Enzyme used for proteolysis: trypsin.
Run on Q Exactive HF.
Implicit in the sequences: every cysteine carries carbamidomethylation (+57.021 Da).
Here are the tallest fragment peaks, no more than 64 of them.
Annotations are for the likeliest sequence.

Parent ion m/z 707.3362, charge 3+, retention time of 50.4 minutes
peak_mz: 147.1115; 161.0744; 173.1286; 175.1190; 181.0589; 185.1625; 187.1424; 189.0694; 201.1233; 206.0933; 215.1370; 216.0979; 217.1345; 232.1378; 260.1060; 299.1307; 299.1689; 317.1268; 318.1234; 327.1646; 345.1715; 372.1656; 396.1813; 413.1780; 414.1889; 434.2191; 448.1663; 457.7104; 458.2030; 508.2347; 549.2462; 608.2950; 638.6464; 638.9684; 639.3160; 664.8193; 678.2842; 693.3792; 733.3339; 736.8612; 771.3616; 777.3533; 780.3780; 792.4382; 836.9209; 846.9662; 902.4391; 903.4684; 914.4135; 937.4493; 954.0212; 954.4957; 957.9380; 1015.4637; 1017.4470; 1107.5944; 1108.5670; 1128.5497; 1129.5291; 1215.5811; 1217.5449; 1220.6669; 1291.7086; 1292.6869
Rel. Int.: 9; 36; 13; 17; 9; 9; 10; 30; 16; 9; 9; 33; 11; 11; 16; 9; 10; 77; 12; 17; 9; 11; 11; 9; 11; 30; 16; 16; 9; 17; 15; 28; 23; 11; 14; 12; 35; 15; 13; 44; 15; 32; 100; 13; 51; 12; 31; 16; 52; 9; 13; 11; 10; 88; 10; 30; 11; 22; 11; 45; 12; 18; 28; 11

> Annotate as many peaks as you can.
175.1190  y1
434.2191  y3
549.2462  y4
678.2842  y5
777.3533  y6
914.4135  y7
457.7104  y7(2+)
1015.4637  y8
508.2347  y8(2+)
1128.5497  y9
1215.5811  y10
608.2950  y10(2+)
736.8612  y13(2+)
780.3780  y14(2+)
836.9209  y15(2+)
902.4391  y16(2+)
189.0694  b2
317.1268  b3
448.1663  b4
318.1234  y2-NH3
161.0744  a2
173.1286  int. LS-CO
187.1424  int. IT-CO
201.1233  int. LS
215.1370  int. IT
260.1060  int. MQ

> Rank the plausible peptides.
GMQMLSGSISITHVEDVCR
Certainty: 99%

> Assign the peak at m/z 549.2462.
The signal at m/z 549.2462 is annotated y4: the last 4 residues (DVCR), charge 1+.

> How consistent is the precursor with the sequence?
The error is +0.3 ppm, given a calculated m/z of 707.3360.